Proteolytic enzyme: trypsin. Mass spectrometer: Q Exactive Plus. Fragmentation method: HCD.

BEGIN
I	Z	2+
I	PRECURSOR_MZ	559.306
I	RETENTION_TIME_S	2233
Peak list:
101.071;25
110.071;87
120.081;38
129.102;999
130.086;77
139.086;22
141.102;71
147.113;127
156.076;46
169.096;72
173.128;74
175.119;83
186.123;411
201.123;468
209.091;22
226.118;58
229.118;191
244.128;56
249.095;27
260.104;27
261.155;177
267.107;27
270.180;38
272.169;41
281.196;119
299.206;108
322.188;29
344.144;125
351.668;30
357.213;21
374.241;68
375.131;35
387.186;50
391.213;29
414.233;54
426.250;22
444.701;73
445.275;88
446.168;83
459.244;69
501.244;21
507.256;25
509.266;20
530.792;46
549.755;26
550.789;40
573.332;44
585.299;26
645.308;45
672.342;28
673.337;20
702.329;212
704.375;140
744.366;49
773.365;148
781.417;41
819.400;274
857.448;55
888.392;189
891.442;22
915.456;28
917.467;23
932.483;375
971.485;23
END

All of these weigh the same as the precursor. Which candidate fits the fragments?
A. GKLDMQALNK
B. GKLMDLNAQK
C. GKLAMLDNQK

Result: A, GKLDMQALNK. The matched b and y ions number 16 for A, 8 for B and 7 for C.

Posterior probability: 0.99
Annotation: 129.10: y(1)-H2O, 186.12: b(2), 932.48: y(8), 819.40: y(7), 261.16: y(2), 704.38: y(6), 147.11: y(1), 281.20: b(3)-H2O, 299.21: b(3), 445.28: y(4), 446.17: int(DMQA), 130.09: y(1)-NH3, 169.10: b(2)-NH3, 374.24: y(3), 244.13: y(2)-NH3, 857.45: b(8), 414.23: b(4), 744.37: b(7), 530.79: y(9)²⁺, 573.33: y(5), 550.79: prec-NH3²⁺, 375.13: int(DMQ), 915.46: y(8)-NH3, 101.07: imm. Q, 971.49: b(9), 357.21: y(3)-NH3, 673.34: b(6)